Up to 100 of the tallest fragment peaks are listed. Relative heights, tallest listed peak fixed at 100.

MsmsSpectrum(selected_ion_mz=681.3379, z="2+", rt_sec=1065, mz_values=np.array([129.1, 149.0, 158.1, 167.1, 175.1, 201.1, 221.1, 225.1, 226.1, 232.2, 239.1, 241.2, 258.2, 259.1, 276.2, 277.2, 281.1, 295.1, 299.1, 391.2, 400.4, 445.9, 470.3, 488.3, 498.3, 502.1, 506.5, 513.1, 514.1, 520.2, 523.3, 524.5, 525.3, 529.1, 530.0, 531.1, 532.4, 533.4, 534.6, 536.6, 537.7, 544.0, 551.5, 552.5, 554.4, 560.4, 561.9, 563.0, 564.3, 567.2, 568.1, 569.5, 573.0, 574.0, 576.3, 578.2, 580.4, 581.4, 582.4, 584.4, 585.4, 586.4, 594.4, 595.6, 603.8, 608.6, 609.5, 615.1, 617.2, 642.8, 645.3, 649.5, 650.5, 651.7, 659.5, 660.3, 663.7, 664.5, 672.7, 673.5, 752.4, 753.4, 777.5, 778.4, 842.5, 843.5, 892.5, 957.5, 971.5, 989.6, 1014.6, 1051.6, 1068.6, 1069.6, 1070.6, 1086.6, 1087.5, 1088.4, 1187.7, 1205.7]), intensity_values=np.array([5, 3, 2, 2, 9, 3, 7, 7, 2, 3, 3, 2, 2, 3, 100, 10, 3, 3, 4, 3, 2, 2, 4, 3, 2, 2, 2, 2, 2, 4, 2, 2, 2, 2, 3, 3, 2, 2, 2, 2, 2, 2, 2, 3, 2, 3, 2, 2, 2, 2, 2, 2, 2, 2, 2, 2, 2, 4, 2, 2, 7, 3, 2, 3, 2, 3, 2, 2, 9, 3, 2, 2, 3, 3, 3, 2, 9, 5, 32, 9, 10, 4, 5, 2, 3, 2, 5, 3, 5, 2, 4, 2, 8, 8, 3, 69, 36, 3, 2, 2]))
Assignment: EAIRDKEEDTR, secure
Formula: C54H92N18O23
Precursor error: +2.2 ppm
Source protein: Flagellar protofilament ribbon protein, putative (Tb08.4A8.250, Q57UY7)
Protein positions: 238-248
Organism: Trypanosoma brucei
Precursor neutral mass: 1360.661 Da
Residues whose order the peaks leave open: I3-R4, K6-E7
Explained peaks: {"y1": 175.1, "b2": 201.1, "y2-NH3": 259.1, "y2": 276.2, "y3": 391.2, "b4": 470.3, "y4": 520.2, "y9 2+": 581.4, "b5": 585.4, "b5 isotope": 586.4, "y10 2+": 617.2, "precursor-H2O 2+": 672.7, "y6": 777.5, "y6 isotope": 778.4, "b7": 842.5, "b7 isotope": 843.5, "y7": 892.5, "b8": 971.5, "b9-H2O": 1068.6, "b9": 1086.6, "b9 isotope": 1087.5, "b10": 1187.7}

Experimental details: This one is from Trypanosoma brucei. Recorded for this sample: strain: procyclic form 29-13; material: mitochondrial extract; extract: streptavidin pulldown of biotinylated proteins; genotype: RESC8-TurboID, RESC14 RNAi. Protein digestion was performed with trypsin. Run on Orbitrap Fusion Lumos, fragmented with HCD. Fragments were measured at unit resolution, so match them within 0.5 m/z.